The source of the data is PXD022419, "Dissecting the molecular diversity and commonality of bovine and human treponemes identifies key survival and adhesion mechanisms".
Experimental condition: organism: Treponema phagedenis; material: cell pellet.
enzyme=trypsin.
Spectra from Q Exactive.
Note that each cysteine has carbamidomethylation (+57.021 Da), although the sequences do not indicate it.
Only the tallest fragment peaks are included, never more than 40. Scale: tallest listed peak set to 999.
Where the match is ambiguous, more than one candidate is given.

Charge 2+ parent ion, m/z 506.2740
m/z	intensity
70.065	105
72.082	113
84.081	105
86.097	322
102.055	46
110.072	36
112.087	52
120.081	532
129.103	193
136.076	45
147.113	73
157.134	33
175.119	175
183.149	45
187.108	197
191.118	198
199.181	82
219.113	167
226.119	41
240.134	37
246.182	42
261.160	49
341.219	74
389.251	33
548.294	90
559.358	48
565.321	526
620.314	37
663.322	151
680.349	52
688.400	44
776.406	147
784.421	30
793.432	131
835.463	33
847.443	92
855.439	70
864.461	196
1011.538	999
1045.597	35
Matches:
#1 FALDAYRR (high, 99%)
Calculated mass: 1010.5298 Da; Intensity explained: 64%; Cleavages seen: 4 of 7; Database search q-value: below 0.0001; Observed mass: 1010.533 Da
Ion assignments:
| m/z | ion |
|---|---|
| 86.097 | imm L/I |
| 112.087 | imm R-17 |
| 120.081 | imm F |
| 136.076 | imm Y |
| 175.119 | y1 |
| 191.118 | a2 |
| 219.113 | b2 |
| 548.294 | y4-17 |
| 565.321 | y4 |
| 680.349 | y5 |
| 776.406 | y6-17 |
| 793.432 | y6 |
| 847.443 | y7-17 |
| 1011.538 | parent |
Apparently also in the isolation window: DVEKPIFEAVNKK, 3+, precursor 506.28. Ions: y1 147.113, y3 389.251, y5 559.358, y6 688.400, y7 835.463